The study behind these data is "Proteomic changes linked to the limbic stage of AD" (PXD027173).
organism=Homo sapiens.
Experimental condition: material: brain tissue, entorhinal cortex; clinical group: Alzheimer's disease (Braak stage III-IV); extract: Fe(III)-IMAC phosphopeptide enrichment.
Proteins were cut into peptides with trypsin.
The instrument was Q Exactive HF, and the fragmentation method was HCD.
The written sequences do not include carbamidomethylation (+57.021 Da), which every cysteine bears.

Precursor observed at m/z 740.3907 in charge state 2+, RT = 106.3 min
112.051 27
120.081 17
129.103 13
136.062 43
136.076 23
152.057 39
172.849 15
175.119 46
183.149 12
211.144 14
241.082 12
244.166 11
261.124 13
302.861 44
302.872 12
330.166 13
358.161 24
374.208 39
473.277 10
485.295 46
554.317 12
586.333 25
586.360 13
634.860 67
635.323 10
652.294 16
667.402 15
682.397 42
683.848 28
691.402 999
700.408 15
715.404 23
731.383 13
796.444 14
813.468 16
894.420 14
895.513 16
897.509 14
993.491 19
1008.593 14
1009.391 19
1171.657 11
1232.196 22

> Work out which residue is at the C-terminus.
Arginine, written R.

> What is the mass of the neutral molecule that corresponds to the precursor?
Result 1478.767 Da; calc: (m/z − 1.00728) × 2.

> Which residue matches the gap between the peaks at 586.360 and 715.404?
The gap equals 129.044 and corresponds to glutamate (E), which has a residue mass of 129.043.

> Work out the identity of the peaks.
imm(Y) 136.076
y1 175.119
a2 183.149
b2 211.144
internal PY 261.124
b3 374.208
internal PYLV 473.277
y4 485.295
y5-H3PO4 554.317
y10-H3PO4 2+ 586.333
b5 586.360
y11-H3PO4 2+ 634.860
y10 2+ 635.323
y5 652.294
y6-H3PO4 667.402
y11 2+ 683.848
precursor-H3PO4 2+ 691.402
b6 715.404
precursor-H2O 2+ 731.383
y7-H3PO4 796.444
y7 894.420
y8-H3PO4 895.513
b8-H3PO4 897.509
y8 993.491
y9-H3PO4 1008.593
y10-H3PO4 1171.657

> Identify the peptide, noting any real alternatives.
LPYLVELS[Phospho]PGRR - 0.99

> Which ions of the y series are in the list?
y1, y4, y5, y7, y8, y10 and y11.

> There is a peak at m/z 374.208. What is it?
m/z 374.208 = b3; the first 3 residues (LPY), charge 1+.

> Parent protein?
Afadin (AFDN, P55196), residues 384 to 395.